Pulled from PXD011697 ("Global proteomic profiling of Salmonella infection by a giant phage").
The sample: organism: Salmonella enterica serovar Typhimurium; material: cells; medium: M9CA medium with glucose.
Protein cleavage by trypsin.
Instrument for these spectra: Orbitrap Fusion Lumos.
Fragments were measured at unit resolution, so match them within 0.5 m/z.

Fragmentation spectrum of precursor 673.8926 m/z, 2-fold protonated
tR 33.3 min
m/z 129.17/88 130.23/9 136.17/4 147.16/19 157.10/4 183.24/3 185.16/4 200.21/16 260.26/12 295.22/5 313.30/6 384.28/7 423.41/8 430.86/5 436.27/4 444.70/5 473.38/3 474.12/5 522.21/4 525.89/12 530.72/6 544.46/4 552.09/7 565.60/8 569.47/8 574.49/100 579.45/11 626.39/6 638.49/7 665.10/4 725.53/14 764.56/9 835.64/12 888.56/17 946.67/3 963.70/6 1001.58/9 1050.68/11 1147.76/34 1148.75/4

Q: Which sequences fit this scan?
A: AKPSQAK[Carbamidomethyl]GVYIK
Match probability: 0.90
Other possibilities: none

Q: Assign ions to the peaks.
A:
574.49  y10^2
129.17  y1-18
1147.76  y10
147.16  y1
200.21  b2
835.64  y7
525.89  y9^2
260.26  y2
1050.68  y9
579.45  y5
764.56  y6
565.60  y10-18^2
423.41  y3
384.28  b4
638.49  y11^2
963.70  y8
136.17  imm Y
1148.75  y10 iso1
544.46  b10^2
665.10  parent-18^2
946.67  y8-17
183.24  b2-17

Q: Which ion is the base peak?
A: The peak at m/z 574.49 comes from y10^2, that is, the last 10 residues (PSQAKGVYIK), charge 2+.

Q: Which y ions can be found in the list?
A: y1, y2, y3, y5, y6, y7, y8, y9, y10 and y11.

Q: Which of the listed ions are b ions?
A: b2, b4 and b10.